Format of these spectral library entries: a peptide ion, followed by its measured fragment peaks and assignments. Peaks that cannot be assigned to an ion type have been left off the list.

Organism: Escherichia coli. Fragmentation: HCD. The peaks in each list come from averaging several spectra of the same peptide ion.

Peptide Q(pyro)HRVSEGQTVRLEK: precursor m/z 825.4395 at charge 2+
388.174 (4) "b3-NH3"
405.200 (4) "b3"
487.241 (2) "b4-NH3"
622.812 (3) "b11-NH3++"
631.330 (5) "b11++"
679.357 (2) "b12-NH3++"
687.863 (2) "b12++"
720.343 (5) "b6"
752.392 (10) "b13++"
752.888 (16) "b13++ isotope"
761.395 (100) "y13-NH3++"
816.440 (16) "p-H2O++"
816.932 (48) "p-NH3++"
930.538 (9) "y8"
1059.591 (2) "y9"
1146.614 (4) "y10"
1245.689 (2) "y11"
1246.698 (3) "y11 isotope"
Certainty: 99%